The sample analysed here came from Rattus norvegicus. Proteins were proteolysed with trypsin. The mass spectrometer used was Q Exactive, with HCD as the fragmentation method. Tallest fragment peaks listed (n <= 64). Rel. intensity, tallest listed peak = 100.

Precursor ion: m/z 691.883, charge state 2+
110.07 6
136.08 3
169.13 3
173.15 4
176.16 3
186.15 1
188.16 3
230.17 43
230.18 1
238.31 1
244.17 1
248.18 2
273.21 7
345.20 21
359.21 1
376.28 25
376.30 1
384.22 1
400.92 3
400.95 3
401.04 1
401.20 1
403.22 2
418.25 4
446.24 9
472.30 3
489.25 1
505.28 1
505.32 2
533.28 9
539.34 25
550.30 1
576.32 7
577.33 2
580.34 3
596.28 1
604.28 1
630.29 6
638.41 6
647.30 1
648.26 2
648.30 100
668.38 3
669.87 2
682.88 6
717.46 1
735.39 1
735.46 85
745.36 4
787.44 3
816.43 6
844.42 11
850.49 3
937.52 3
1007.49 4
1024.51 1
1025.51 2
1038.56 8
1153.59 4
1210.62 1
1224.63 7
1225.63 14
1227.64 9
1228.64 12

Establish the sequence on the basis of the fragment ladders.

Precursor m/z 691.883 at 2+ works out to 1381.751 Da neutral mass.

y series (read from the C-terminus; start 19.018, water plus a proton):
y1 376.28: +357.26 = K(+229.16)
y2 539.34: +163.06 = Y
y3 638.41: +99.07 = V
y4 735.46: +97.05 = P
y5 850.49: +115.03 = D
y6 937.52: +87.03 = S
y7 1038.56: +101.04 = T
Step from the final y ion to the whole peptide (MH+): 344.20 = D with the terminal +229.16

The b series is read from the N-terminus and starts from a proton (1.007):
b1 345.20: +344.19 = D with the terminal +229.16
b2 446.24: +101.04 = T
b3 533.28: +87.04 = S
b4 648.30: +115.02 = D
b5 745.36: +97.06 = P
b6 844.42: +99.06 = V
b7 1007.49: +163.07 = Y
From the last b ion to the whole peptide (MH+, less water): 357.26 = K(+229.16)

The peptide in the match is (+229.16)-DTSDPVYK(+229.16), at 1381.749 Da by calculation.

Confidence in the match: 99%
Assigned peaks:
376.28 → y1
539.34 → y2
638.41 → y3
735.46 → y4
850.49 → y5
937.52 → y6
1038.56 → y7
345.20 → b1
446.24 → b2
533.28 → b3
648.30 → b4
745.36 → b5
844.42 → b6
1007.49 → b7
630.29 → b4-18
418.25 → a2
505.28 → a3
816.43 → a6
682.88 → prec-18(2+)
136.08 → imm Y
230.17 → tag ion